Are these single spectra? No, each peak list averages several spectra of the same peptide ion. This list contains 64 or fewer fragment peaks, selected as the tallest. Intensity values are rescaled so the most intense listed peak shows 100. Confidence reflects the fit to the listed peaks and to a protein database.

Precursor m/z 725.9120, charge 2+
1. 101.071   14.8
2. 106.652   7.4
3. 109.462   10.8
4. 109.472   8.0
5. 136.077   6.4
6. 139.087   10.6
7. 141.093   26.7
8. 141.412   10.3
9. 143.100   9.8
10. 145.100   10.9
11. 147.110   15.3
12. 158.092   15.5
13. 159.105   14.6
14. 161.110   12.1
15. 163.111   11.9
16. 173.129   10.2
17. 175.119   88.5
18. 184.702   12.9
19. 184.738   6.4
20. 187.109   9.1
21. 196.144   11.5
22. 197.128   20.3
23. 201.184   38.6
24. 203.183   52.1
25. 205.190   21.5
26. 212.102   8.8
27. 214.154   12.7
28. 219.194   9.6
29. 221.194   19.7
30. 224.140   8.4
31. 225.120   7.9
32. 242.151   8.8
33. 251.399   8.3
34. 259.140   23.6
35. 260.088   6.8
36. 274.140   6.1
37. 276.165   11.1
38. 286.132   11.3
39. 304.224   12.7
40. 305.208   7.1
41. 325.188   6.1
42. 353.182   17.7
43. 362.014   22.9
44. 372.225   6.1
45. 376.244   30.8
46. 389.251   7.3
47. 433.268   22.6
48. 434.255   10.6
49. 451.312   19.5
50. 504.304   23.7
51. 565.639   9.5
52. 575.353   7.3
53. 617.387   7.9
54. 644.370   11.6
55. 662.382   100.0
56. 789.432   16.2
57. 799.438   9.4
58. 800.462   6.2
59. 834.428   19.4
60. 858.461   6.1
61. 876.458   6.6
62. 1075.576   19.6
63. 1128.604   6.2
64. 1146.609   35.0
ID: (itraq8)-AGALGDSVSITR
Confidence: more likely than not, 70%
Other candidates: (itraq8)-AGALGN(deam)SVSITR [less likely, 20%]
More than one sequence is compatible with the scan.
Ion assignments for the leading candidate: {"662.382": "y6", "175.119": "y1", "376.244": "b1", "504.304": "b3", "259.140": "y2-NH3", "433.268": "b2", "1075.576": "y11", "834.428": "y8", "789.432": "b6", "158.092": "y1-NH3", "644.370": "y6-H2O", "276.165": "y2", "187.109": "internal-SV", "242.151": "internal-GAL", "617.387": "b4", "389.251": "y3", "575.353": "y5", "305.208": "tag ion", "260.088": "internal-GDS", "876.458": "b7", "274.140": "internal-SVS", "858.461": "b7-H2O", "372.225": "y3-NH3"}

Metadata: The analysed material came from Arabidopsis thaliana. Fragmentation type: HCD.